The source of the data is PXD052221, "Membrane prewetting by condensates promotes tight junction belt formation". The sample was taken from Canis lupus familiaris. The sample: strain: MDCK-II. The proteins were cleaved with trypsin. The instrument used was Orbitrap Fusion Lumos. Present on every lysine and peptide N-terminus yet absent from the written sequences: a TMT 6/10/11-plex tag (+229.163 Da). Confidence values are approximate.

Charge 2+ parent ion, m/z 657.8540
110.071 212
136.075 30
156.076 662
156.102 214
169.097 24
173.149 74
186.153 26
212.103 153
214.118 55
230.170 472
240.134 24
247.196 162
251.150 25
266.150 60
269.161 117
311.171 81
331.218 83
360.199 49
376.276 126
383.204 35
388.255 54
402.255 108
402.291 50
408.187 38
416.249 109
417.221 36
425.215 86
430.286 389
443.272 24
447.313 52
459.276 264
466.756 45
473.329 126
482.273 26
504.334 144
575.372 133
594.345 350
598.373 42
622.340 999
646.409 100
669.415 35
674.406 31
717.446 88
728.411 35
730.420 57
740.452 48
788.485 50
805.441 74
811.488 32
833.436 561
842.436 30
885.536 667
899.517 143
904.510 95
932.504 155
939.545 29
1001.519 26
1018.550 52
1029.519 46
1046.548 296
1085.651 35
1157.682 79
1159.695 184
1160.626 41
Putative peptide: TAGYPNVNIH
How sure: 99%
Also possible: none in contention
Modified residues: only the fixed ones
Elemental formula: C56[13C]4H92N15[15N]O17
Theoretical neutral mass: 1313.6931 Da
Precursor mass error: +0.3 ppm
Matched intensity: 58%
Backbone bonds with an ion: 8 of 9
Taxon: Canis lupus
Measured neutral mass: 1313.693 Da
Cleavage: one end was not made by the enzyme
Assigned peaks:
110.071	Imm-H
136.075	Imm-Y
156.076	y1
212.103	internal PN
214.118	internal NV
230.170	whole tag
251.150	y2-H2O
269.161	y2
311.171	internal PNV
331.218	b1
383.204	y3
402.255	b2
425.215	internal PNVN
459.276	b3
482.273	y4
594.345	a4
622.340	b4
805.441	a6
833.436	b6
904.510	a7
932.504	b7
1018.550	a8
1029.519	b8-NH3
1046.548	b8